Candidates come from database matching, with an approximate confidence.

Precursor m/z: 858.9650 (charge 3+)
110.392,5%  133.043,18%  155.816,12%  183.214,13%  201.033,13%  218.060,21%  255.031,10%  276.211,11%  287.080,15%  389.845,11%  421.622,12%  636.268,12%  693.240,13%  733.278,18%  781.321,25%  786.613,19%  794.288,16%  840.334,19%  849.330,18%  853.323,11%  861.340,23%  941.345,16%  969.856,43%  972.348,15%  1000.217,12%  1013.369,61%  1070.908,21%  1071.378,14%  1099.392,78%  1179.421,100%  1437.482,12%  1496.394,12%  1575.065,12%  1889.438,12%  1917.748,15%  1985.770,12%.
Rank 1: GC(cam)C(cam)GDSGC(cam)C(cam)GSSSTSC(cam)C(cam)C(cam)FPRR, probability 90%
Calculated monoisotopic mass: 2573.8691 Da
Precursor error: +1.6 ppm
Explained intensity: 57%
Precursor neutral mass: 2573.873 Da
Annotation:
781.321,y13^2
861.340,y14^2
941.345,y15^2
969.856,y16^2
1013.369,y17^2
1070.908,y18^2
1099.392,y19^2
1179.421,y20^2
786.613,y20^3
218.060,b2
133.043,immonium C(cam)

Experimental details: Conditions of this sample: run type: standard. The spectra were recorded with HCD fragmentation. These are synthetic peptides, not a digest.